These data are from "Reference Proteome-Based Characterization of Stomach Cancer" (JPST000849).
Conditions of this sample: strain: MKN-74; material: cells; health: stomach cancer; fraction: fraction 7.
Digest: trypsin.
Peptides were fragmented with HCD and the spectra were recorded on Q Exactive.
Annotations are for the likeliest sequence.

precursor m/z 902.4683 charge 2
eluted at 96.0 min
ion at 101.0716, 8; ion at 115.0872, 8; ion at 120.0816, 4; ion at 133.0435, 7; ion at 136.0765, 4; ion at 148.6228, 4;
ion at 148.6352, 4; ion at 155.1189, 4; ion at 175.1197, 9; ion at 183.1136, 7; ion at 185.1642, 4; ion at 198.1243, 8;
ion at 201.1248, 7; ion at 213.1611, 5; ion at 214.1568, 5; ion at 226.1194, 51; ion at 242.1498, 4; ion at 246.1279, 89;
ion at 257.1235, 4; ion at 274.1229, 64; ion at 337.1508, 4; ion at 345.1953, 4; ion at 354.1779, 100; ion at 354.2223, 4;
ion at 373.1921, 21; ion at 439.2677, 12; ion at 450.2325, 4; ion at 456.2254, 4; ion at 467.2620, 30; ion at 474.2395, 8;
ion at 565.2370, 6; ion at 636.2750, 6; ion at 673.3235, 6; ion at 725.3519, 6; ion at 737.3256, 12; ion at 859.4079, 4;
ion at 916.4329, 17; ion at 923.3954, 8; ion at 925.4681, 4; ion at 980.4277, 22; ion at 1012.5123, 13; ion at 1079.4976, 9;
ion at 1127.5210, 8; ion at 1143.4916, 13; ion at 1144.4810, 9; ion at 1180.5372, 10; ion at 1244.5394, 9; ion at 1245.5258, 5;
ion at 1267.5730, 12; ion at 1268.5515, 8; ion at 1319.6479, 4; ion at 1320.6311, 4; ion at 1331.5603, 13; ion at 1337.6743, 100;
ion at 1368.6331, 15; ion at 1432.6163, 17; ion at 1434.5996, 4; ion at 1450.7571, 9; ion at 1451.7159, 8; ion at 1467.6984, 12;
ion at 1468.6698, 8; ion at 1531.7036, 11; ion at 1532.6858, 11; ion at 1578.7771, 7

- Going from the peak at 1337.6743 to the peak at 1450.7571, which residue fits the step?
  Difference 113.0828, in line with leucine or isoleucine (L/I) (residue mass 113.0841).

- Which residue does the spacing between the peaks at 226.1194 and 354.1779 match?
  Subtraction gives 128.0585, which matches the residue mass of glutamine (Q) (128.0586).

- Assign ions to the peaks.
  175.1197 [y1 +R], 725.3519 [y7], 925.4681 [y9 +TV], 1012.5123 [y10 +S], 1337.6743 [y13 +PID], 1450.7571 [y14 +I], 226.1194 [b2 +PQ], 354.1779 [b3 +Q], 467.2620 [b4 +I], 1319.6479 [y13-H2O], 1320.6311 [y13-NH3], 337.1508 [b3-NH3], 450.2325 [b4-NH3], 198.1243 [a2], 439.2677 [a4], 183.1136 [internal TV-H2O], 201.1248 [internal TV], 214.1568 [internal QI-CO], 242.1498 [internal QI], 257.1235 [internal QQ], 101.0716 [Imm-Q], 120.0816 [Imm-F]

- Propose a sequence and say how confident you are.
  PQQIPIDSTVSFGASTR
Posterior probability: 99%

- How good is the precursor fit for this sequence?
  The theoretical m/z is 902.4654, which gives an error of +3.2 ppm.

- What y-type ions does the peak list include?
  y1, y7, y9, y10, y13 and y14.

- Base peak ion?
  Peak at m/z 1337.6743, assigned y13: the last 13 residues (PIDSTVSFGASTR), charge 1+.

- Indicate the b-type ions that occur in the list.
  b2, b3 and b4.